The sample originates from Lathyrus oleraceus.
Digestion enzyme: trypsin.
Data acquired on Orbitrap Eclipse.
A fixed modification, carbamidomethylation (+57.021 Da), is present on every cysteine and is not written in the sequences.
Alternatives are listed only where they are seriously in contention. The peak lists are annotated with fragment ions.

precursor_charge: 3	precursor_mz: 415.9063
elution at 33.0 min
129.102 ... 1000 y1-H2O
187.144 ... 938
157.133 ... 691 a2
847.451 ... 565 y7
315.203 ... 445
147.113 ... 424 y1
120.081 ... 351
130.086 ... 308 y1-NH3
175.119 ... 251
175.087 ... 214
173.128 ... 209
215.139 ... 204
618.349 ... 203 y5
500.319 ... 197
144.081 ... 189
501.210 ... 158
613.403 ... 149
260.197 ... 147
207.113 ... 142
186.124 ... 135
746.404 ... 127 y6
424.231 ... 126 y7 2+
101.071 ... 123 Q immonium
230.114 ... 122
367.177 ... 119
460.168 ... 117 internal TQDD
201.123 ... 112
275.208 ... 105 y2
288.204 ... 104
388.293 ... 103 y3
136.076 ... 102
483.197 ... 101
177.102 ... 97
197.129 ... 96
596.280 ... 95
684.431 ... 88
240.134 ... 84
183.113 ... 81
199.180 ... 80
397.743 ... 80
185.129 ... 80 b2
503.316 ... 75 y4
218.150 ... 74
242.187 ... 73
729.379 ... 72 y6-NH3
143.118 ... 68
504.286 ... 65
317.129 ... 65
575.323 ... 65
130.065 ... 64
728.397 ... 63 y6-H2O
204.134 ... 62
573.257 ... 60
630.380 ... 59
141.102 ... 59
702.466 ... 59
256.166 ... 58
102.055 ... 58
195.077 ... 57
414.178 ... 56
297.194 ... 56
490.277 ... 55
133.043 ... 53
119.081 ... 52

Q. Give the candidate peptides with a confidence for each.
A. AITLTQDDLKK
Confidence: 0.99

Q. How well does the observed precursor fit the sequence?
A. We calculate m/z 415.9065, so the error is -0.4 ppm.

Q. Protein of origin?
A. ribose-5-phosphate isomerase (KIW84_030372, A0A9D4XP55, Pisum sativum), residues 55 to 65 (shared; other genes: 1).

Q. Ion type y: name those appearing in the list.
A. y1, y2, y3, y4, y5, y6 and y7.

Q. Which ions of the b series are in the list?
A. b2.